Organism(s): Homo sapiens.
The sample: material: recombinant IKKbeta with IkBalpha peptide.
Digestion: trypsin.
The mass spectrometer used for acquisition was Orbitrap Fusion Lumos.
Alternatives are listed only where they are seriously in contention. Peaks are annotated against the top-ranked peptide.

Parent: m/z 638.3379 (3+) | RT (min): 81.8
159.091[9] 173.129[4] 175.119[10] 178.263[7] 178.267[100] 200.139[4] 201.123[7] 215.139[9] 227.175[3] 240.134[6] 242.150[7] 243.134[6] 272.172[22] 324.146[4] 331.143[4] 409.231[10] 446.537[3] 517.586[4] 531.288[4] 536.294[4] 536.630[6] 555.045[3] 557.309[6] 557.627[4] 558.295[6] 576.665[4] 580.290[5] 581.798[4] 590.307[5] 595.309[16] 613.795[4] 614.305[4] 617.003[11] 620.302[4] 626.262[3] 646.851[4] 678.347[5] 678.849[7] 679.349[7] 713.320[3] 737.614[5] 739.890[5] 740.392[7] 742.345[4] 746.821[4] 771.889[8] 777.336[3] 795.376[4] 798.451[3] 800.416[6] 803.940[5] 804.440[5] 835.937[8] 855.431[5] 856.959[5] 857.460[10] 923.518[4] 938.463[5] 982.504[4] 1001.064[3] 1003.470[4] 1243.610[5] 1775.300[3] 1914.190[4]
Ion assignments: 175.119 y1 | 272.172 y2 | 409.231 y3 | 595.309 y4 | 742.345 y5 | 855.431 y6 | 1243.610 y9 | 678.849 y10²⁺ | 771.889 y11²⁺ | 835.937 y12²⁺ | 557.627 y12³⁺ | 243.134 b2 | 557.309 b4 | 798.451 b6 | 678.347 y5-CH4SO | 938.463 y7-CH4SO | 613.795 y9-NH3²⁺ | 646.851 y10-CH4SO²⁺ | 739.890 y11-CH4SO²⁺ | 803.940 y12-CH4SO²⁺ | 215.139 a2 | 617.003 precursor-CH4SO³⁺ | 159.091 imm W | 679.349 y10²⁺ M+1 | 740.392 y11-CH4SO²⁺ M+1 | 804.440 y12-CH4SO²⁺ M+1
Suggested sequence: LEKWLQLM(+15.99)LM(+15.99)WHPR - 99%
Modifications: oxidation on M8 and oxidation on M10; Elemental formula: C89H137N23O20S2; Calculated mass: 1911.9852 Da; Explained intensity: 41%; Bonds covered: 11 of 13; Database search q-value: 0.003; Protein match: Inhibitor of nuclear factor kappa-B kinase subunit beta (IKBKB, O14920); Order not fixed by the main ion series: L1-E2, L7-M8